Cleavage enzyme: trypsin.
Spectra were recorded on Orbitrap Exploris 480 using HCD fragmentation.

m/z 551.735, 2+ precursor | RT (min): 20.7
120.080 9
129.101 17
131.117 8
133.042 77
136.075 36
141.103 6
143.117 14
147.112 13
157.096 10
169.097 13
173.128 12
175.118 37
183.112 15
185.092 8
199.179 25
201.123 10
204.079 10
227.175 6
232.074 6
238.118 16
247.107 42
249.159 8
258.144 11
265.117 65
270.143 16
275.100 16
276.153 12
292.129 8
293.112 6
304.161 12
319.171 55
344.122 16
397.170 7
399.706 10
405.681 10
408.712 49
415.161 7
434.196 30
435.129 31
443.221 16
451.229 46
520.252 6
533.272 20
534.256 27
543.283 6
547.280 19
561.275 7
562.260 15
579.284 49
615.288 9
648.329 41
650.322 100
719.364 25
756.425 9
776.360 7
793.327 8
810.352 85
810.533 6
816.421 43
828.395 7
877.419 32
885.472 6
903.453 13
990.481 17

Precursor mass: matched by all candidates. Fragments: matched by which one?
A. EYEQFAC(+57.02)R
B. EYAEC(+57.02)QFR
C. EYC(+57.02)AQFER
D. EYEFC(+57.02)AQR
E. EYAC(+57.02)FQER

C

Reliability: near certain, 99%
Marked peaks: immonium F at 120.080 | immonium C(cam) at 133.042 | immonium Y at 136.075 | y1 at 175.118 | int C(+57.02)A-CO at 204.079 | int C(+57.02)A at 232.074 | a2 at 265.117 | b2-H2O at 275.100 | b2 at 293.112 | y2 at 304.161 | y6-NH3 2+ at 397.170 | y6 2+ at 405.681 | b3-H2O at 435.129 | y3 at 451.229 | y4-H2O at 561.275 | y4-NH3 at 562.260 | y4 at 579.284 | y5 at 650.322 | y6-NH3 at 793.327 | y6 at 810.352